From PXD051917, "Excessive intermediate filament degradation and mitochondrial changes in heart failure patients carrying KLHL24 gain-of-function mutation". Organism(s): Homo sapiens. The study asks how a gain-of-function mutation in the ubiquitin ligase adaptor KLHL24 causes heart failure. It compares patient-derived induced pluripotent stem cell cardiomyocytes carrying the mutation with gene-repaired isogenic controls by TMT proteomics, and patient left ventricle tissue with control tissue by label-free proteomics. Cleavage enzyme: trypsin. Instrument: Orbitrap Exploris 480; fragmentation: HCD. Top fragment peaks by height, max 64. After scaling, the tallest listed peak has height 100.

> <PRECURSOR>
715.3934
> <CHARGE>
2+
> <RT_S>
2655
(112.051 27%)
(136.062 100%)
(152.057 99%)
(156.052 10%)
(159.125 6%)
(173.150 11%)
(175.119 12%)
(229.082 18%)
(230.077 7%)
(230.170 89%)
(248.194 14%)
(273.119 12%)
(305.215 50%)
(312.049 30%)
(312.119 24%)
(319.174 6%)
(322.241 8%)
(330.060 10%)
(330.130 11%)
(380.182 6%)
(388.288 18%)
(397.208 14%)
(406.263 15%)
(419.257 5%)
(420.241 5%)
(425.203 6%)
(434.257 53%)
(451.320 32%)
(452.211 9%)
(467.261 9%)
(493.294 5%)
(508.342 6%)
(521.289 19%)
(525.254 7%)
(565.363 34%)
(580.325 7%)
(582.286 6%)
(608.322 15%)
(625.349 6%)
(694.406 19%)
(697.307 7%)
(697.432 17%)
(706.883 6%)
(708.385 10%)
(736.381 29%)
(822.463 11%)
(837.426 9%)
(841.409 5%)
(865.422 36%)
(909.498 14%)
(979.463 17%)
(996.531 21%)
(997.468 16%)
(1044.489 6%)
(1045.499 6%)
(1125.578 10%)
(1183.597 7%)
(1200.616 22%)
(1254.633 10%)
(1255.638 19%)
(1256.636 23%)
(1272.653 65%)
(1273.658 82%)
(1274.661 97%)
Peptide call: [+304.2071]-ESSQENK[+304.2071] [0.99]
Mods: a TMTpro tag on the N-terminus and a TMTpro tag on K7
Molecular formula: C47[13C]14H102N12[15N]4O22
Monoisotopic mass: 1428.7706 Da
Share of listed intensity explained: 29%
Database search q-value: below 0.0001
Precursor neutral mass: 1428.772 Da
Order not shown by the fragments: none
Annotated peaks:
- 451.320: y1
- 565.363: y2
- 694.406: y3
- 822.463: y4
- 909.498: y5
- 996.531: y6
- 434.257: b1
- 521.289: b2
- 608.322: b3
- 736.381: b4
- 865.422: b5
- 979.463: b6
- 406.263: a1
- 493.294: a2
- 580.325: a3
- 708.385: a4
- 837.426: a5
- 706.883: precursor-17^2+
- 305.215: cleaved tag